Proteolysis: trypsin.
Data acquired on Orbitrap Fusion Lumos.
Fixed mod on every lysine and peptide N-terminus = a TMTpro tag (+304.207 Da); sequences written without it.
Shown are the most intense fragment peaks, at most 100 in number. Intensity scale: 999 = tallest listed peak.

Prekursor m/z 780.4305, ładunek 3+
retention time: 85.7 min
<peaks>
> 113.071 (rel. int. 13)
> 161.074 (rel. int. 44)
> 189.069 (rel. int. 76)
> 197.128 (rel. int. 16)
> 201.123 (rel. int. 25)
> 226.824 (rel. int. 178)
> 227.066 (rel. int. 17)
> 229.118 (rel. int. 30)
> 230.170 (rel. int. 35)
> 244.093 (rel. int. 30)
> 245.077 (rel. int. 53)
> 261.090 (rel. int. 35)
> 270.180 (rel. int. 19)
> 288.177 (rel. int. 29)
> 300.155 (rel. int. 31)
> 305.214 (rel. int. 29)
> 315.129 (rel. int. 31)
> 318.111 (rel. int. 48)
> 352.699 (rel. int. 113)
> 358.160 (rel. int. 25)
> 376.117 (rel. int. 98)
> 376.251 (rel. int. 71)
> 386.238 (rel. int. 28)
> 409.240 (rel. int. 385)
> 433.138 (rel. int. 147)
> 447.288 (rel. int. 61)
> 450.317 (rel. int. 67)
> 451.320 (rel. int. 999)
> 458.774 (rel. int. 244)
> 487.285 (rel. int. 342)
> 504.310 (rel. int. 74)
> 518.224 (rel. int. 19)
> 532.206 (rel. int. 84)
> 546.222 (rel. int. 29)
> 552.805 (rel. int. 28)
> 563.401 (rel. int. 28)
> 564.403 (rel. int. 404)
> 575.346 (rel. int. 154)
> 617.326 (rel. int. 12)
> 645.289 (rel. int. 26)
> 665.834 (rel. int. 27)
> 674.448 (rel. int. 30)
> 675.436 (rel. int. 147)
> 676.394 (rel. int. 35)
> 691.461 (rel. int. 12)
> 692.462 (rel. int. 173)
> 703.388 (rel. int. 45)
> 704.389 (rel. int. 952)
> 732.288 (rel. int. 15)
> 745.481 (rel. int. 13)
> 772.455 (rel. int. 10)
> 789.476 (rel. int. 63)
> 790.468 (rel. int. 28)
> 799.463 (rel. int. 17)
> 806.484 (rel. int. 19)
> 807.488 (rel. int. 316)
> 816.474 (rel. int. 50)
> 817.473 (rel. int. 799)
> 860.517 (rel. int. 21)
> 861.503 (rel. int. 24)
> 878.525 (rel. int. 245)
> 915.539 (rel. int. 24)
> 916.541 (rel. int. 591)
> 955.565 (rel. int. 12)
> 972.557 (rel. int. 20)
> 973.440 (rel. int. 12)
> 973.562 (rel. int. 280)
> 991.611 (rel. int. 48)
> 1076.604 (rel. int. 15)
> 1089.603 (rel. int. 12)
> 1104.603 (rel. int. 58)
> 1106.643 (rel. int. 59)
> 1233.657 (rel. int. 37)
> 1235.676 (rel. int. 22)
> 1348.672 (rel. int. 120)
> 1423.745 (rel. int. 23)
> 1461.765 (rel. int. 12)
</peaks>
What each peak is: 451.320 -> y1 +K; 564.403 -> y2 +I; 692.462 -> y3 +Q; 807.488 -> y4 +D; 878.525 -> y5 +A; 991.611 -> y6 +L; 1106.643 -> y7 +D; 1235.676 -> y8 +E; 1423.745 -> y10 +GM; 376.251 -> b1 +A; 447.288 -> b2 +A; 504.310 -> b3 +G; 575.346 -> b4 +A; 704.389 -> b5 +E; 817.473 -> b6 +L; 916.541 -> b7 +V; 973.562 -> b8 +G; 1104.603 -> b9 +M; 1348.672 -> b11 +ED; 1461.765 -> b12 +L; 674.448 -> y3-H2O; 675.436 -> y3-NH3; 789.476 -> y4-H2O; 790.468 -> y4-NH3; 860.517 -> y5-H2O; 861.503 -> y5-NH3; 1089.603 -> y7-NH3; 799.463 -> b6-H2O; 676.394 -> a5; 1076.604 -> a9; 161.074 -> int. GM-CO; 189.069 -> int. GM; 201.123 -> int. DL-CO; 227.066 -> int. ED-H2O; 229.118 -> int. DL; 244.093 -> int. DQ; 245.077 -> int. ED; 261.090 -> int. ME; 270.180 -> int. LVG; 300.155 -> int. DLA; 315.129 -> int. ADQ; 318.111 -> int. GME; 358.160 -> int. EDL; 376.117 -> int. MED; 433.138 -> int. GMED; 305.214 -> whole tag
Best match: AAGAELVGMEDLADQIK
Assignment confidence: high
PTMs: only the fixed ones
Formula: C89[13C]14H173N21[15N]4O33S
Calculated monoisotopic mass: 2338.2699 Da
Error: -0.1 ppm
Backbone bonds with an ion: 16 of 16
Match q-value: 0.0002
Precursor neutral mass: 2338.270 Da
Order taken from the database: none